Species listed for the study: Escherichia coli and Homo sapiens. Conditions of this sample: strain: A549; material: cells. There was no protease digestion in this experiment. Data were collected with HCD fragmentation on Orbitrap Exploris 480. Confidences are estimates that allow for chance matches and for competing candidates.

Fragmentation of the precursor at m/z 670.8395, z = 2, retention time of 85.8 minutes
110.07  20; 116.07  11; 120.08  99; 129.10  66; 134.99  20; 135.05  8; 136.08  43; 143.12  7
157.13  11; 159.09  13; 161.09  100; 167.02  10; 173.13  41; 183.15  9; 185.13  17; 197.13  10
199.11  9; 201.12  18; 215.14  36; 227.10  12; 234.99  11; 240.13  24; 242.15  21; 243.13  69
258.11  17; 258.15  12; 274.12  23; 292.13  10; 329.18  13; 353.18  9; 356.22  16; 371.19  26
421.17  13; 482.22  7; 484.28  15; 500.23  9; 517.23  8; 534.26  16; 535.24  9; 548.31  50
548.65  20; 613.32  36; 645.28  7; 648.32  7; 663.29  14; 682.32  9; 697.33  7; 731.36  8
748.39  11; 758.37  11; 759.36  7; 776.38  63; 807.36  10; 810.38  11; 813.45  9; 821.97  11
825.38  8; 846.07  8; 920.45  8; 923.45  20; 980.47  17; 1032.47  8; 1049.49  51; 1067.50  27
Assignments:
- 120.08: F immonium
- 136.08: Y immonium
- 157.13: int LA-CO
- 161.09: y2
- 173.13: int SL-CO
- 185.13: int LA
- 201.12: int SL
- 215.14: a2
- 240.13: int GSL-H2O
- 242.15: int LQ
- 243.13: b2
- 258.11: int QE
- 258.15: int GSL
- 274.12: int FGS-H2O
- 292.13: int FGS
- 329.18: int GSLA
- 353.18: int ELQ-H2O
- 356.22: b3
- 371.19: int ELQ
- 421.17: int QEY
- 484.28: b4
- 534.26: int LQEY
- 613.32: b5
- 748.39: a6
- 758.37: b6-H2O
- 759.36: b6-NH3
- 776.38: b6
- 923.45: b7
- 980.47: b8
- 1049.49: b9-H2O
- 1067.50: b9
Candidate peptides:
1. LELQEYFGSLAA 0.99
PTMs: none
Elemental formula: C62H93N13O20
Calculated mass: 1339.6660 Da
Error: -1.1 ppm
Matched intensity: 67%
Bonds covered: 9 of 11
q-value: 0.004
Species: Homo sapiens
Observed mass: 1339.664 Da